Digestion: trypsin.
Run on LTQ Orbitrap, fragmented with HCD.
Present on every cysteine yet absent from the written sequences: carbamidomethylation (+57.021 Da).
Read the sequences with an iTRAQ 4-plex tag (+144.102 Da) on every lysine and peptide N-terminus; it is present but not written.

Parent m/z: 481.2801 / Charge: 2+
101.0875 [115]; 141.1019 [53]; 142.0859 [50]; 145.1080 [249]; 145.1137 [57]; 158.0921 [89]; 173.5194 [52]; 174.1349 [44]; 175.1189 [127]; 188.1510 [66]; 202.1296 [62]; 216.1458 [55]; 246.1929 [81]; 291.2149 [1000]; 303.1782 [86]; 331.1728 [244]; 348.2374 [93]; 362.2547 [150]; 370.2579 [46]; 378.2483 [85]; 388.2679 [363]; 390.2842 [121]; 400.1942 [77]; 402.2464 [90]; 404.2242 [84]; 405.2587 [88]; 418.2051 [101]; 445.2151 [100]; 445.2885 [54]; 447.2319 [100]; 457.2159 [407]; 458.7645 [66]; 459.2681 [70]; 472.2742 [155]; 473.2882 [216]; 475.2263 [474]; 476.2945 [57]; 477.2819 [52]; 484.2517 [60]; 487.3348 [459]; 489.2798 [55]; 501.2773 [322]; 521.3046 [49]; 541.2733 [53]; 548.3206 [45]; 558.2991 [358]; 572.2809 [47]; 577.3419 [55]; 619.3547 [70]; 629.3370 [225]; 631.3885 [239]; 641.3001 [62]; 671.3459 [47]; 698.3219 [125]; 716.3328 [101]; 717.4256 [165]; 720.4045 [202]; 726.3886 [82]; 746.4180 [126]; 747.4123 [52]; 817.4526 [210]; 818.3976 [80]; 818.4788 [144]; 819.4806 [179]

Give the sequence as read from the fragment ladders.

Since the precursor at m/z 481.2801 has charge 2+, its neutral mass is 960.546 Da.

For the y series, read from the C-terminus and start from water plus a proton (19.018):
y1 291.2149: +272.1971 = K(+144.10)
y2 390.2842: +99.0693 = V
y3 487.3348: +97.0506 = P
y5 631.3885: +144.0537 = a gap that may be G + S (this step gives no order)
y6 746.4180: +115.0295 = D
Between the last y ion and the whole peptide (MH+): 215.13 = A with the terminal +144.10

b ions: N-terminus first, starting mass one proton (1.007):
b1 216.1458: +215.1385 = A with the terminal +144.10
b2 331.1728: +115.0270 = D
b4 475.2263: +144.0535 = a gap that may be G + S (this step gives no order)
b5 572.2809: +97.0546 = P
b6 671.3459: +99.0650 = V
What remains between the final b ion and the whole peptide (MH+, less water)? 272.20 = K(+144.10)

The steps fix AD[144.0535 Da]PVK, where a mass stands for residues that they leave open.

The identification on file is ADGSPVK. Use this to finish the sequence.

The gap of 144.0535 is GS, calculated 144.053.
Its calculated mass is 960.548 Da, and the precursor gives 960.546.

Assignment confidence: 0.98
Explained peaks: 291.2149 is y1, 390.2842 is y2, 487.3348 is y3, 631.3885 is y5, 746.4180 is y6, 216.1458 is b1, 331.1728 is b2, 475.2263 is b4, 572.2809 is b5, 671.3459 is b6, 457.2159 is b4-H2O, 188.1510 is a1, 303.1782 is a2, 447.2319 is a4, 472.2742 is precursor-H2O^2, 145.1080 is whole tag